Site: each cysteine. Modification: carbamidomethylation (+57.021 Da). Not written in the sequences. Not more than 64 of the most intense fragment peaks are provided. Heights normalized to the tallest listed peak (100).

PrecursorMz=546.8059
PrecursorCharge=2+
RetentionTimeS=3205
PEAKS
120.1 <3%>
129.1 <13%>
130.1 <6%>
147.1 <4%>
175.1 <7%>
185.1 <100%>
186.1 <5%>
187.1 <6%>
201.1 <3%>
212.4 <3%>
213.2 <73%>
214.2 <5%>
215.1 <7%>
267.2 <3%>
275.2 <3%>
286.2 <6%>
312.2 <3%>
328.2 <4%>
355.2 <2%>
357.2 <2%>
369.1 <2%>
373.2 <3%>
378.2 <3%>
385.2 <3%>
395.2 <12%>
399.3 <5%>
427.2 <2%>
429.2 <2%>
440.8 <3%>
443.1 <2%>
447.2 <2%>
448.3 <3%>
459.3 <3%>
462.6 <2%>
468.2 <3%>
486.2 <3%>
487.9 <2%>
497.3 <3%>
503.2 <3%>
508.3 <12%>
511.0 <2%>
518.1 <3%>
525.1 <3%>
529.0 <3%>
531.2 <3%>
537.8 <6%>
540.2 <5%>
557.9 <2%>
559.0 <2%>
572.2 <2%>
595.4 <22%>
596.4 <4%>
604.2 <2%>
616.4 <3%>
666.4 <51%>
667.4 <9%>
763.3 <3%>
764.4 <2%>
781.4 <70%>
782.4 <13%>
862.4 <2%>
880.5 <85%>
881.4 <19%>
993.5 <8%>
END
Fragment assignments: y1 +R (175.1), y3 +GY (395.2), y4 +I (508.3), y5 +S (595.4), y6 +A (666.4), y7 +D (781.4), y8 +V (880.5), y8++ (440.8), y9 +L (993.5), y9++ (497.3), b2 +VL (213.2), b3 +V (312.2), b4 +D (427.2), y3-NH3 (378.2), y8-H2O (862.4), a2 (185.1), a4 (399.3), y5 iso1 (596.4), y6 iso1 (667.4), y7 iso1 (782.4), y8 iso1 (881.4)
What it could be:
1. VLVDASIGYR, 99%
Monoisotopic mass: 1091.5975 Da
Error: -0.2 ppm
Matched intensity: 77%
Precursor neutral mass: 1091.597 Da

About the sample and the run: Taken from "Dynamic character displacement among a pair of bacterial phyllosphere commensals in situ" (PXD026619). Species listed for the study: Rhizobium sp. Leaf68 and Sphingomonas sp. Leaf257. Cell pellets lysed in urea with sonication, reduced, alkylated, trypsin digested, C18 desalted; analysed by nanoUPLC on Orbitrap Fusion Tribrid, 3% ACN/0.1% FA resolubilization. Proteins were proteolysed with trypsin. For these measurements the instrument was Orbitrap Fusion and fragmentation was done by HCD. Expect fragment mass errors of up to 0.5 m/z.